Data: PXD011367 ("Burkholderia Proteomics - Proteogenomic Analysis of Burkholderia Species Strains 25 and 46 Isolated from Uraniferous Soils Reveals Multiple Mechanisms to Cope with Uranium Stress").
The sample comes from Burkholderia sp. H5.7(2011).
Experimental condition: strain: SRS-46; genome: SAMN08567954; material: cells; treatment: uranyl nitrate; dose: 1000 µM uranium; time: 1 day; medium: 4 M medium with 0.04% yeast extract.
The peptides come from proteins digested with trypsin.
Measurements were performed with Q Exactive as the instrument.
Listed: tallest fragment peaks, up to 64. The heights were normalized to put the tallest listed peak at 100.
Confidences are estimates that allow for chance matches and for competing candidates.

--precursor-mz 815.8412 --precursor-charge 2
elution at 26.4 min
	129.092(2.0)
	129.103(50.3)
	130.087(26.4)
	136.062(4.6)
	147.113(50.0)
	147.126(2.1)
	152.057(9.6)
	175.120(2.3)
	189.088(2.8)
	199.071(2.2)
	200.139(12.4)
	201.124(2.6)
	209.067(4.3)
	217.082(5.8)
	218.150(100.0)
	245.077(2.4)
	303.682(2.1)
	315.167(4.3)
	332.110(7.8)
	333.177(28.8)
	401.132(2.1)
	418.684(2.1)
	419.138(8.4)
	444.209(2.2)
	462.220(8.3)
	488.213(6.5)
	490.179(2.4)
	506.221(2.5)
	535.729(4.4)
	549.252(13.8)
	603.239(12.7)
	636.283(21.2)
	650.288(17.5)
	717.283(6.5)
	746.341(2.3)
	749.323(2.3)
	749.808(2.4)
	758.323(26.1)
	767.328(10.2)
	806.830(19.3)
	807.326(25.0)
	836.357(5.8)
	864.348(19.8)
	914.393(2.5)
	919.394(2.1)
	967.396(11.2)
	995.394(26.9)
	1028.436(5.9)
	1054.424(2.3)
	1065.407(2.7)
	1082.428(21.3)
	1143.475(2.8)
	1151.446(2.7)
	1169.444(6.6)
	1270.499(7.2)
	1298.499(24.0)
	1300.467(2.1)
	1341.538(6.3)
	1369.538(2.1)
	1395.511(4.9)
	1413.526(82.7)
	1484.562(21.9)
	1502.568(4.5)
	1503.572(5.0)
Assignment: DTDRDNFMSSEDAK (confidence 99%)
Modifications: none | Elemental formula: C64H99N19O29S | Theoretical neutral mass: 1629.6577 Da | Error: +6.2 ppm | Matched intensity: 91% | Cleavages seen: 13 of 13
Identified fragments:
y2	218.15
b12	1413.53
y1-H2O	129.10
y1	147.11
y3	333.18
b8	995.39
y1-NH3	130.09
y13^2	758.32
p-NH3^2	807.33
b11	1298.50
b13	1484.56
b9	1082.43
y6	636.28
b7	864.35
p-H2O^2	806.83
y11^2	650.29
y5	549.25
b5	603.24
y2-H2O	200.14
a8	967.40
y7	767.33
y4	462.22
b3	332.11
a11	1270.50
b10	1169.44
b6	717.28
b4	488.21
y9	1028.44
b2	217.08
a7	836.36
b12-H2O	1395.51
y3-H2O	315.17
a2	189.09
y10	1143.48
b10-H2O	1151.45
b9-NH3	1065.41
y2-NH3	201.12
y8	914.39
int ED	245.08
y13-NH3^2	749.81
y7-H2O	749.32
a9	1054.42
y4-H2O	444.21
b2-H2O	199.07